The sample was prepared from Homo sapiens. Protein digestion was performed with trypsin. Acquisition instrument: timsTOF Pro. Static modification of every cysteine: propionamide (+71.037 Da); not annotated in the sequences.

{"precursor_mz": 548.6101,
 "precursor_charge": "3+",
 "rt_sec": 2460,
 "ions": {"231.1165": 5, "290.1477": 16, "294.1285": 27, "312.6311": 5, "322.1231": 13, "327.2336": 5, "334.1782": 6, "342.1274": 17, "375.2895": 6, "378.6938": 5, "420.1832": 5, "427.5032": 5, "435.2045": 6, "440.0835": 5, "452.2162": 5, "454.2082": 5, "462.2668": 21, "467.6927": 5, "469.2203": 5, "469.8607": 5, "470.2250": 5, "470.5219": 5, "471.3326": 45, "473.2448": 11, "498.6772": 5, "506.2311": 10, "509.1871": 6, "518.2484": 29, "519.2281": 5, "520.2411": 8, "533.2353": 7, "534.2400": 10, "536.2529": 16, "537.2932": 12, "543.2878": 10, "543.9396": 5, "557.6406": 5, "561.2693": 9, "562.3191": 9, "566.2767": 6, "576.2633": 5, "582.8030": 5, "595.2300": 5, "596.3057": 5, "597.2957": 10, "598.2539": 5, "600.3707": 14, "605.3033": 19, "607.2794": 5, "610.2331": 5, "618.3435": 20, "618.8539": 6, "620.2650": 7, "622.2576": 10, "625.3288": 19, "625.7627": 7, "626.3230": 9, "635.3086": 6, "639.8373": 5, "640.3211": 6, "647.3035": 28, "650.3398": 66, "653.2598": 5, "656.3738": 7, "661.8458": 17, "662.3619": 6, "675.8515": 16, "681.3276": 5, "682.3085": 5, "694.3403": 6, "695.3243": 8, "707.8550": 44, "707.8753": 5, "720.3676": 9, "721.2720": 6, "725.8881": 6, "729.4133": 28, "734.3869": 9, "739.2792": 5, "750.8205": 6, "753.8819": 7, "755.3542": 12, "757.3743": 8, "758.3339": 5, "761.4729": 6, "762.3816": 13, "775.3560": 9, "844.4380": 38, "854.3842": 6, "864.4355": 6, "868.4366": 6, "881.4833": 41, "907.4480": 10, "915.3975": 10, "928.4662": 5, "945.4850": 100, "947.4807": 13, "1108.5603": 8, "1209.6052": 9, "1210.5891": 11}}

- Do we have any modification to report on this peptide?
  No, none.

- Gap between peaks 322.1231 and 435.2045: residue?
  The distance between the peaks is 113.0814, which fits the residue mass of leucine or isoleucine (L/I), 113.0841.

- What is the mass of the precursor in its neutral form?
  Result 1642.808 Da; calc: (m/z − 1.00728) × 3.

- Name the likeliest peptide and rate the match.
  CFITYTDEEPVKK
How sure: firm
Close rivals: none found

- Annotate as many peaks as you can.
  y4 = 471.3326, y5 = 600.3707, y6 = 729.4133, y7 = 844.4380, y8 = 945.4850, y8^2+ = 473.2448, y9 = 1108.5603, y10 = 1209.6052, y10^2+ = 605.3033, y11^2+ = 661.8458, b2 = 322.1231, b3 = 435.2045, b4 = 536.2529, b7 = 915.3975, y8-17 = 928.4662, y10-18^2+ = 596.3057, b4-18 = 518.2484, a2 = 294.1285, int. YTDE = 509.1871

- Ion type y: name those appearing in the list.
  y4, y5, y6, y7, y8, y9, y10 and y11.

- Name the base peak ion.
  m/z 945.4850, ion y8, the last 8 residues (TDEEPVKK), charge 1+.

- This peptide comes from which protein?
  Heterogeneous nuclear ribonucleoprotein D-like (HNRNPDL, O14979), residues 277 to 289.

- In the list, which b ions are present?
  b2, b3, b4 and b7.